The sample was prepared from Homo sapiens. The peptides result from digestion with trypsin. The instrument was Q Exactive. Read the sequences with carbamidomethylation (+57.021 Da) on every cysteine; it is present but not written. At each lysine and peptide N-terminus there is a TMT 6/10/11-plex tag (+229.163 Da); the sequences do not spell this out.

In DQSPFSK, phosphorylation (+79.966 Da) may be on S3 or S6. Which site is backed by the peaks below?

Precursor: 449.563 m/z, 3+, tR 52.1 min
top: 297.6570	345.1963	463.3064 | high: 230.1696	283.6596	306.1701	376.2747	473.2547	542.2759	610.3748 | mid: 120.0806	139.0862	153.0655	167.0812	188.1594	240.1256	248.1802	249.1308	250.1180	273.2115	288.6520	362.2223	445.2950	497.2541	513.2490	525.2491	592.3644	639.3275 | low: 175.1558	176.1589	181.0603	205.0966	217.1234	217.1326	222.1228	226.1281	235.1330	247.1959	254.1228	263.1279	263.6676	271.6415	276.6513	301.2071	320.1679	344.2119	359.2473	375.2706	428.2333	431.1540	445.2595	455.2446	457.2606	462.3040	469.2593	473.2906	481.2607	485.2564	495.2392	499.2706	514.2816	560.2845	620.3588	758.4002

Modification at S3 explains y2 at 463.3064 and y3 at 610.3748; modification at S6 does not. Site assignment: S3 (DQS[+79.9663]PFSK).

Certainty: high, 99%
Fragment annotation: {"120.0806": "immonium F", "230.1696": "intact tag", "345.1963": "b1", "359.2473": "y1-NH3", "376.2747": "y1", "445.2595": "a2", "445.2950": "y2-H2O", "455.2446": "b2-H2O", "463.3064": "y2", "473.2547": "b2", "542.2759": "b3-H3PO4", "592.3644": "y3-H2O", "610.3748": "y3", "639.3275": "b4-H3PO4"}